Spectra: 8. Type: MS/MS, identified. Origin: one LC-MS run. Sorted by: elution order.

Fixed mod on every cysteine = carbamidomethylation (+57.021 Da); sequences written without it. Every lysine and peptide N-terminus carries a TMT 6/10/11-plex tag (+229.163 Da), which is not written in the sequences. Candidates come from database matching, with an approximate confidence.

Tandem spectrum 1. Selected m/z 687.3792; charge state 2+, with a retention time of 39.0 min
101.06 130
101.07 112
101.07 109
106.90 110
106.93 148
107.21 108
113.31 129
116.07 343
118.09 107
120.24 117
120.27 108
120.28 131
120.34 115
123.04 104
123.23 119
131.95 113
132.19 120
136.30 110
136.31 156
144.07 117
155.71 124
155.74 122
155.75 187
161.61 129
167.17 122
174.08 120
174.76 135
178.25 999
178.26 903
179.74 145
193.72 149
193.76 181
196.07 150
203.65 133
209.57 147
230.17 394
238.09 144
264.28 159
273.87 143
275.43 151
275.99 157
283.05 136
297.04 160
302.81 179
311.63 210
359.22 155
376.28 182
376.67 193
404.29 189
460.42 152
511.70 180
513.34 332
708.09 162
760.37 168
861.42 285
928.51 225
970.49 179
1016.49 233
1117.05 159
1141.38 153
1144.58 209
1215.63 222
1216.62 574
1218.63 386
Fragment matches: {"230.17": "intact tag", "513.34": "y2", "861.42": "b6", "928.51": "y6", "376.28": "y1", "760.37": "b5", "359.22": "b1"}
Call: ESGQETHK
Conf.: strong
Modifications: only the fixed ones; Calculated mass: 1372.7352 Da; Precursor mass error: +6.3 ppm; Matched intensity: 14%; Precursor neutral mass: 1372.744 Da; Residues whose order the peaks leave open: G3-E5

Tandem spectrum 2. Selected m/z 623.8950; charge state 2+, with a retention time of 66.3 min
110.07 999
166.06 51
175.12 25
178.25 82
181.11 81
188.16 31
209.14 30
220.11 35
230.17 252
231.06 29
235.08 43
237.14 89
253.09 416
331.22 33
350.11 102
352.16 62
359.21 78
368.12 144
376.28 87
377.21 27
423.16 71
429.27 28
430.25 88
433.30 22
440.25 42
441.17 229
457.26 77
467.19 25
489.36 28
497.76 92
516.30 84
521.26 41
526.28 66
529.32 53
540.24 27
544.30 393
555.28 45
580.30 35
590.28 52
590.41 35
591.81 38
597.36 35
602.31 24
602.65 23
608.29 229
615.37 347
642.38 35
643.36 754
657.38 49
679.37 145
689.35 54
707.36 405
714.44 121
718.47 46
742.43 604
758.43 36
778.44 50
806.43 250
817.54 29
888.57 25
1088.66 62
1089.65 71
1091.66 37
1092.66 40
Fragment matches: {"230.17": "intact tag", "430.25": "b2", "376.28": "y1", "359.21": "b1", "529.32": "b3", "657.38": "b4", "718.47": "y4", "758.43": "b5", "590.41": "y3", "331.22": "a1", "817.54": "y5", "489.36": "y2", "888.57": "y6"}
Call: EAVQTIK
Conf.: strong
Modifications: only the fixed ones; Calculated mass: 1245.7698 Da; Precursor mass error: +4.5 ppm; Matched intensity: 11%; Precursor neutral mass: 1245.775 Da; Residues whose order the peaks leave open: none

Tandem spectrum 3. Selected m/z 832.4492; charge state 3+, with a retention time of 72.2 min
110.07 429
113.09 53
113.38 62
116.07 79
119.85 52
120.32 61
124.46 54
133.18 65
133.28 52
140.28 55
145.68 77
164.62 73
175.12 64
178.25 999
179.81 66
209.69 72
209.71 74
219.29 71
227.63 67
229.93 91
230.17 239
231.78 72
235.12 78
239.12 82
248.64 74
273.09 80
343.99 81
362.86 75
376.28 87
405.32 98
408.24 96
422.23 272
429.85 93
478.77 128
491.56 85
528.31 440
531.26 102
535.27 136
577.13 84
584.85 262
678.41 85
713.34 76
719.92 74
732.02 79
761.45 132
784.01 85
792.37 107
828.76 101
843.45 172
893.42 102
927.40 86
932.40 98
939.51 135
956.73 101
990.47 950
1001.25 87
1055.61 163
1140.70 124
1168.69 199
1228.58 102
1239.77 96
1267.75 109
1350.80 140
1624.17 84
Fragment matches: {"990.47": "y8", "528.31": "b7++", "110.07": "Imm-H", "422.23": "b5++", "584.85": "b8++", "230.17": "intact tag", "1168.69": "b8", "843.45": "b5", "1055.61": "b7", "1350.80": "b10-H2O", "535.27": "y4", "939.51": "b6-NH3", "478.77": "b6++", "1140.70": "a8", "1267.75": "b9", "792.37": "y6", "1228.58": "y10", "893.42": "y7", "1239.77": "a9", "239.12": "int. TH", "235.12": "int. HP", "175.12": "y1"}
Call: RQEAEIVLVTHPTQESCLR
Conf.: very strong
Modifications: only the fixed ones; Calculated mass: 2494.3165 Da; Precursor mass error: +3.7 ppm; Matched intensity: 52%; Precursor neutral mass: 2494.326 Da; Residues whose order the peaks leave open: R1-E5, T10-H11, Q14-E15, S16-L18

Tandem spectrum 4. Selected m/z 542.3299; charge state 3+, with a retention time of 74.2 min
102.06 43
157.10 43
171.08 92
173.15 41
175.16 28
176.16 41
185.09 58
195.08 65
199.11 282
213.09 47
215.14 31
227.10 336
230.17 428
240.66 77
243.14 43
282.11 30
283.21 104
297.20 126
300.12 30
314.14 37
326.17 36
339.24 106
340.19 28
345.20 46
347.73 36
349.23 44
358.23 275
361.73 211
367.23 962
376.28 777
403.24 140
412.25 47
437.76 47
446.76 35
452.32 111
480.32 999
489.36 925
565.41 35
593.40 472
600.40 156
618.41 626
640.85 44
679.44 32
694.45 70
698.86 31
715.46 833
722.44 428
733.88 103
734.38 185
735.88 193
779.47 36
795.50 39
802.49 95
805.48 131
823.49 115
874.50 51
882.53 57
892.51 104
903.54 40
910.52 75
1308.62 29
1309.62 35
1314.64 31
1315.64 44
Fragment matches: {"480.32": "b2", "367.23": "b1", "489.36": "y2", "715.46": "y4", "376.28": "y1", "618.41": "y3", "593.40": "b3", "230.17": "intact tag", "722.44": "b4", "227.10": "int. PE", "199.11": "int. PE-CO", "358.23": "y4++", "361.73": "b4++", "600.40": "y3-H2O", "403.24": "b5-H2O++", "805.48": "b5-H2O", "297.20": "b3++", "823.49": "b5", "452.32": "a2", "339.24": "a1", "892.51": "b6-H2O", "802.49": "y5", "240.66": "b2++", "910.52": "b6", "694.45": "a4", "185.09": "int. SP", "882.53": "a6", "412.25": "b5++", "349.23": "y4-H2O++", "157.10": "int. SP-CO", "243.14": "int. LE", "102.06": "Imm-E", "903.54": "y6", "795.50": "a5", "314.14": "int. SPE", "565.41": "a3", "446.76": "b6-H2O++", "215.14": "int. LE-CO", "340.19": "int. PEI"}
Call: HILETSPEIK
Conf.: very strong
Modifications: only the fixed ones; Calculated mass: 1623.9602 Da; Precursor mass error: +4.7 ppm; Matched intensity: 87%; Precursor neutral mass: 1623.968 Da; Residues whose order the peaks leave open: none

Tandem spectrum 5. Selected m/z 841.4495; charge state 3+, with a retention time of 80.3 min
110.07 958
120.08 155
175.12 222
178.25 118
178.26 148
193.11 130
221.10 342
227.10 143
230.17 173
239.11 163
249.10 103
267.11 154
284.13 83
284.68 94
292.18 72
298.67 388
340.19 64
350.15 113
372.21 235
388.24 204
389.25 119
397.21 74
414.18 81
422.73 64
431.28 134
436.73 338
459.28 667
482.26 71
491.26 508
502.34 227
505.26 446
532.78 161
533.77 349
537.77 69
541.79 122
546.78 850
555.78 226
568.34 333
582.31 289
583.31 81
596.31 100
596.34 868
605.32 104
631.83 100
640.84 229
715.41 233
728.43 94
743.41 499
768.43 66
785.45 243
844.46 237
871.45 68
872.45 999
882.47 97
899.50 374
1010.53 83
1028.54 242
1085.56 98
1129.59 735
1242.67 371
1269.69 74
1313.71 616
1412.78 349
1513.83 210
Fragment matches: {"872.45": "b6", "110.07": "Imm-H", "596.34": "b4", "546.78": "b8-H2O++", "1129.59": "y10", "459.28": "b3", "1313.71": "y12", "743.41": "b5", "505.26": "b7++", "298.67": "b4++", "899.50": "y8", "1242.67": "y11", "1412.78": "y13", "221.10": "int. HT-H2O", "436.73": "b6++", "568.34": "a4", "785.45": "y7", "1028.54": "y9", "844.46": "a6", "372.21": "b5++", "715.41": "a5", "640.84": "b10++", "502.34": "y4", "555.78": "b8++", "175.12": "y1", "1513.83": "y14", "388.24": "b2", "230.17": "intact tag", "239.11": "int. HT", "120.08": "Imm-F", "267.11": "int. EH", "227.10": "int. PE", "431.28": "a3", "389.25": "y3", "605.32": "b9++", "249.10": "int. EH-H2O", "596.31": "b9-H2O++", "631.83": "b10-H2O++", "882.47": "y8-NH3", "728.43": "y6", "1010.53": "y9-H2O", "284.13": "int. GPE", "414.18": "int. HFE", "397.21": "int. GPEI", "768.43": "y7-NH3", "340.19": "int. PEI"}
Call: ASAHFEHTVAITENGPEILTR
Conf.: very strong
Modifications: only the fixed ones; Calculated mass: 2521.3128 Da; Precursor mass error: +5.5 ppm; Matched intensity: 84%; Precursor neutral mass: 2521.327 Da; Residues whose order the peaks leave open: A1-S2, P16-E17, L19-T20

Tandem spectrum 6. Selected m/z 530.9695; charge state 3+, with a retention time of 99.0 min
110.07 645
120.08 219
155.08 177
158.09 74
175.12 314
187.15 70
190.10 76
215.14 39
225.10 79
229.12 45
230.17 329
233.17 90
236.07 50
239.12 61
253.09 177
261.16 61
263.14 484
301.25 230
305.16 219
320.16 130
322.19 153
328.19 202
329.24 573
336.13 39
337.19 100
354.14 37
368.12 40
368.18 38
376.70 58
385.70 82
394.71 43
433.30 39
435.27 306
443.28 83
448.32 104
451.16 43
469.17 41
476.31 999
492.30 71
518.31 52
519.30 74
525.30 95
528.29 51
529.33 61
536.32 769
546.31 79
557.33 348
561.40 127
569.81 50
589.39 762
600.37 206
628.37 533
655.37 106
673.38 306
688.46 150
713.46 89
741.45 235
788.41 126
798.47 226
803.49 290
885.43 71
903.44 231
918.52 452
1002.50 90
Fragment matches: {"476.31": "b2", "536.32": "y4", "589.39": "b3", "110.07": "Imm-H", "329.24": "b1", "918.52": "b6", "230.17": "intact tag", "175.12": "y1", "435.27": "y3", "673.38": "y5", "803.49": "b5", "903.44": "y7", "301.25": "a1", "120.08": "Imm-F", "305.16": "y2-NH3", "328.19": "y5-H2O++", "253.09": "int. DH", "322.19": "y2", "688.46": "b4", "561.40": "a3", "788.41": "y6", "655.37": "y5-H2O", "448.32": "a2", "337.19": "y5++", "1002.50": "y8", "233.17": "int. FL-CO", "385.70": "y6-H2O++", "225.10": "int. DH-CO", "158.09": "y1-NH3", "519.30": "y4-NH3", "885.43": "y7-H2O", "187.15": "int. TI-CO", "261.16": "int. FL", "239.12": "int. HT", "518.31": "y4-H2O", "528.29": "b7++", "569.81": "b8-H2O++", "394.71": "y6++", "469.17": "int. DDHT", "368.12": "int. DDH", "215.14": "int. TI", "336.13": "int. DHT-H2O", "354.14": "int. DHT"}
Call: VFLVDDHTIFR
Conf.: very strong
Modifications: only the fixed ones; Calculated mass: 1589.8769 Da; Precursor mass error: +6.2 ppm; Matched intensity: 74%; Precursor neutral mass: 1589.887 Da; Residues whose order the peaks leave open: none

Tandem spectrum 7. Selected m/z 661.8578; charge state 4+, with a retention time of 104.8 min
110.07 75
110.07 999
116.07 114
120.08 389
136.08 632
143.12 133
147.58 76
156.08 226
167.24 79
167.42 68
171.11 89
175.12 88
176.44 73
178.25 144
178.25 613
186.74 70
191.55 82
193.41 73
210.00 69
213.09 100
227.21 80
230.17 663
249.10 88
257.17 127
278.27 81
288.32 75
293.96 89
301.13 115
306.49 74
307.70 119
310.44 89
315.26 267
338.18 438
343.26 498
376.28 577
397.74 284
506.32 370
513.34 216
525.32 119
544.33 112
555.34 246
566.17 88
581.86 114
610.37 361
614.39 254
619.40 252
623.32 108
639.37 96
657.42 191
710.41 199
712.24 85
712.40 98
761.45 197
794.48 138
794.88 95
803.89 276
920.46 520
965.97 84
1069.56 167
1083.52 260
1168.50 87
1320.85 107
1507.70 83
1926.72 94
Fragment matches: {"110.07": "Imm-H", "230.17": "intact tag", "136.08": "Imm-Y", "338.18": "y2", "610.37": "b10++", "397.74": "b5++", "657.42": "b4", "794.48": "b5", "525.32": "b8++", "581.86": "b9++", "544.33": "b3", "623.32": "y5", "175.12": "y1"}
Call: SNILHVVGLGPAGLESM[Oxidation]TLGDYR
Conf.: strong
Modifications: oxidation on M17; Calculated mass: 2643.3893 Da; Precursor mass error: +4.8 ppm; Matched intensity: 33%; Precursor neutral mass: 2643.402 Da; Residues whose order the peaks leave open: S1-I3, V6-G8, P11-T18, L19-D21

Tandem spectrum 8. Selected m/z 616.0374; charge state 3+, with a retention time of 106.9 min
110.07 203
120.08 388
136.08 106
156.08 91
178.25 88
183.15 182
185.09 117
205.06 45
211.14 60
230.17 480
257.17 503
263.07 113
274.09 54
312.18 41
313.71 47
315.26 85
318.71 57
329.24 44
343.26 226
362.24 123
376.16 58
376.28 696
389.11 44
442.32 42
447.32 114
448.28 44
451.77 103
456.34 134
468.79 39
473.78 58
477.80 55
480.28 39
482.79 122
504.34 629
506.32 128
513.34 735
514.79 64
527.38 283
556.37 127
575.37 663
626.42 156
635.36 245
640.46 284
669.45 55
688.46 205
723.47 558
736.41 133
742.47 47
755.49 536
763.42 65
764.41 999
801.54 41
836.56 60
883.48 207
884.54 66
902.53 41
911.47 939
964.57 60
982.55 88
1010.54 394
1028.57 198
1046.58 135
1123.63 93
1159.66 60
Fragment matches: {"764.41": "b4", "911.47": "b5", "513.34": "y2", "376.28": "y1", "723.47": "y4", "257.17": "y2++", "230.17": "intact tag", "1010.54": "b6", "120.08": "Imm-F", "635.36": "b3", "343.26": "b1", "883.48": "a5", "110.07": "Imm-H", "183.15": "int. LP-CO", "626.42": "y3", "736.41": "a4", "506.32": "b2", "362.24": "y4++", "136.08": "Imm-Y", "1123.63": "b7", "982.55": "a6", "315.26": "a1", "211.14": "int. LP", "836.56": "y5", "313.71": "y3++"}
Call: LYEEFVLPIHK
Conf.: very strong
Modifications: only the fixed ones; Calculated mass: 1845.0806 Da; Precursor mass error: +5.3 ppm; Matched intensity: 61%; Precursor neutral mass: 1845.090 Da; Residues whose order the peaks leave open: none

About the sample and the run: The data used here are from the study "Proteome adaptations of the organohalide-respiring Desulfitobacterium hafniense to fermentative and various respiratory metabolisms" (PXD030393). The sample originates from Desulfitobacterium hafniense DCB-2. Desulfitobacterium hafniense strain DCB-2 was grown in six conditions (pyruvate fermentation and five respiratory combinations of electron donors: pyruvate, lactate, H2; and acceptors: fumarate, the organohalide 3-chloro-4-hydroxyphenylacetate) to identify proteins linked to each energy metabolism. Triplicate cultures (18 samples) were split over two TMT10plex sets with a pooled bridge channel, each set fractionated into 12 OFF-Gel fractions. Sample conditions: strain: DCB-2; material: cells; extract: OFF-Gel peptide fraction; fraction: 05. Cleavage enzyme: trypsin. Setup: Orbitrap Fusion Lumos, HCD.